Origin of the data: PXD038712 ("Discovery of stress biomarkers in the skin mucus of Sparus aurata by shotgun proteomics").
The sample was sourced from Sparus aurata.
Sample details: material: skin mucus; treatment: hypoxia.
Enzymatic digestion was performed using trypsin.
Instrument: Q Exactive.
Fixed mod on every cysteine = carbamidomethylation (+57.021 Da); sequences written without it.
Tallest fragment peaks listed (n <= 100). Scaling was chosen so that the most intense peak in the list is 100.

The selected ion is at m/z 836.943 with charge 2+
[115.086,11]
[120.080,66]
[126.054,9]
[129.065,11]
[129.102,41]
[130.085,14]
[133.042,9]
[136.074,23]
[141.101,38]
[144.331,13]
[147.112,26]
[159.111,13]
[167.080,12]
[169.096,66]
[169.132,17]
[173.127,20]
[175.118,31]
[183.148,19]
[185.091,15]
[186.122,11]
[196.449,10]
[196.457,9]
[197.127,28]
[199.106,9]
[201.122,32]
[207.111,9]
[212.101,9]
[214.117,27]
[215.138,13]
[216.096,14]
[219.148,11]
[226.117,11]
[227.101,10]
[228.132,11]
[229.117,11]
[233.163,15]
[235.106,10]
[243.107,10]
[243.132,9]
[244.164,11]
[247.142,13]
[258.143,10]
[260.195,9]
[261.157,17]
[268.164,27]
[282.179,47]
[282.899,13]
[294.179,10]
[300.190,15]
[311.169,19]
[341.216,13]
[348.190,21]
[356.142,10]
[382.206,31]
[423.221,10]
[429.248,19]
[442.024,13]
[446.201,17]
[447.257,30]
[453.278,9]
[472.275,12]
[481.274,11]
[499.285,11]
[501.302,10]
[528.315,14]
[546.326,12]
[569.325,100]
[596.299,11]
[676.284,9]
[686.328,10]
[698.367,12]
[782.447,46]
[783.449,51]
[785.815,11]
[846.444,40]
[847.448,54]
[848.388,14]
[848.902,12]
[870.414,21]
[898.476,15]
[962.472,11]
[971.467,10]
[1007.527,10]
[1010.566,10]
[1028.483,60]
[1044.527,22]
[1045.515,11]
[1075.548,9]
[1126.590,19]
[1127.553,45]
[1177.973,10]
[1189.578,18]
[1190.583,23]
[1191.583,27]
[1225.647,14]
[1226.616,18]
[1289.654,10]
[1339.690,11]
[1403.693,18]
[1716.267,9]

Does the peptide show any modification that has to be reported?
No.

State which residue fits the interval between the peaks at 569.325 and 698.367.
Here the gap is 129.042, a match for glutamate (E) with its residue mass of 129.043.

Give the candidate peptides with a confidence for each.
* VSLFVVGTGDEPPVEK, almost certain, 99%

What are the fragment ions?
120.080 immonium F, 129.102 y1-H2O, 130.085 y1-NH3, 147.112 y1, 159.111 a2, 169.096 b2-H2O, 216.096 GTG internal, 258.143 y2-H2O, 282.179 b3-H2O, 294.179 PPV internal, 300.190 b3, 348.190 SLF internal, 423.221 EPPV internal, 429.248 b4-H2O, 447.257 b4, 472.275 y4, 528.315 b5-H2O, 546.326 b5, 569.325 y5, 698.367 y6, 870.414 y8, 971.467 y9, 1028.483 y10, 1127.553 y11, 1226.616 y12